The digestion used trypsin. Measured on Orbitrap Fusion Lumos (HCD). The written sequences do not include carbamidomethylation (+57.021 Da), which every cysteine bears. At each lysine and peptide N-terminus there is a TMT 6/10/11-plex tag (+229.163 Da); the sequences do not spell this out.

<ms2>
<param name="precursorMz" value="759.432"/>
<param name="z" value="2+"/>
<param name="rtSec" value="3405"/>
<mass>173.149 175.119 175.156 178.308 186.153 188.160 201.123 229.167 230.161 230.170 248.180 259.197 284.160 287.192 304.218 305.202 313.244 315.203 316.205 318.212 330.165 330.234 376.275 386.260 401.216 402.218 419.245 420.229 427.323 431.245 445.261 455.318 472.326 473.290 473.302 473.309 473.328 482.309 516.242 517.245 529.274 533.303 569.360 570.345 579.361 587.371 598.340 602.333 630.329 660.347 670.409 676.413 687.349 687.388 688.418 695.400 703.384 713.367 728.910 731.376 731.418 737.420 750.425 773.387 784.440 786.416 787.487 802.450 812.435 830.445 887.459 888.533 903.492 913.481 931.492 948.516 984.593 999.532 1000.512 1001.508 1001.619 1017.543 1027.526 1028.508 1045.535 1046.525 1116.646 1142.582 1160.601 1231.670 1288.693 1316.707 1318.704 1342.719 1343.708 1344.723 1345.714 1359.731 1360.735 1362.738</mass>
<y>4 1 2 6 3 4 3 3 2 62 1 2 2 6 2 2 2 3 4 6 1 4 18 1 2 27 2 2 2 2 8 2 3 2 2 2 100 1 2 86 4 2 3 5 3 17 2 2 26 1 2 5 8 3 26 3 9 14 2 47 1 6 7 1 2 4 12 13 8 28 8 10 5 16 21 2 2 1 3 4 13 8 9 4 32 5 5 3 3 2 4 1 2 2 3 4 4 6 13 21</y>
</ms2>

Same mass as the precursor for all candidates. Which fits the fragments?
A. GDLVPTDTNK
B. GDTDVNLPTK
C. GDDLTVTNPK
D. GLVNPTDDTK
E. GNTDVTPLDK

It's C: GDDLTVTNPK.

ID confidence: 99%
Ion assignments:
201.123: int TV
230.170: whole tag
259.197: a1
287.192: b1
330.165: int DLT
376.275: y1
402.218: b2
455.318: y2-18
473.328: y2
517.245: b3
569.360: y3-18
570.345: y3-17
587.371: y3
602.333: a4
630.329: b4
670.409: y4-18
688.418: y4
703.384: a5
713.367: b5-18
731.376: b5
750.425: prec-18^2+
787.487: y5
802.450: a6
812.435: b6-18
830.445: b6
888.533: y6
903.492: a7
913.481: b7-18
931.492: b7
984.593: y7-17
1001.619: y7
1017.543: a8
1027.526: b8-18
1028.508: b8-17
1045.535: b8
1116.646: y8
1142.582: b9
1231.670: y9